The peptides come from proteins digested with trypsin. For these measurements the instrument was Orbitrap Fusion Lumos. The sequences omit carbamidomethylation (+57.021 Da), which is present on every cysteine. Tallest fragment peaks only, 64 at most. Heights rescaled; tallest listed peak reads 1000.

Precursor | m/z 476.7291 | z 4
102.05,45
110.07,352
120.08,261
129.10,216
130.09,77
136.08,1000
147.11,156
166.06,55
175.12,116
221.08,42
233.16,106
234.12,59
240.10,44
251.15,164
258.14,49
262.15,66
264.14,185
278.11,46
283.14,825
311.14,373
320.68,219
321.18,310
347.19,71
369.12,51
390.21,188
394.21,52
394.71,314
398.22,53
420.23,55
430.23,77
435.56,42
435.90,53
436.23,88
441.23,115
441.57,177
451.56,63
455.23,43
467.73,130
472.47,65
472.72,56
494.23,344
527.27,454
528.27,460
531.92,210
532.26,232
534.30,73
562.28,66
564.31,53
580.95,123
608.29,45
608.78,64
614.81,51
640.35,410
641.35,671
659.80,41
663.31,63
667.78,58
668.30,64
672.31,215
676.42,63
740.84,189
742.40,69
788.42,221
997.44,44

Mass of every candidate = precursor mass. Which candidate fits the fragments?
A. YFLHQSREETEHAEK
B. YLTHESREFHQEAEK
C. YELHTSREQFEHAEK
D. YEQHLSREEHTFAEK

Final answer: A, YFLHQSREETEHAEK. Matched b and y ion counts: 9 for A, 3 for B, 3 for C and 3 for D.

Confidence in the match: 0.99
Peak annotations: 147.11 = y1, 347.19 = y3, 608.29 = y10++, 672.31 = y11++, 740.84 = y12++, 494.23 = y12+++, 531.92 = y13+++, 580.95 = y14+++, 311.14 = b2, 129.10 = y1-H2O, 130.09 = y1-NH3, 258.14 = y2-H2O, 663.31 = y11-H2O++, 283.14 = a2, 472.47 = p-NH3++++, 251.15 = int. LH, 398.22 = int. FLH, 102.05 = imm. E, 110.07 = imm. H, 120.08 = imm. F, 136.08 = imm. Y, 472.72 = p-NH3++++ M+1, 532.26 = y13+++ M+1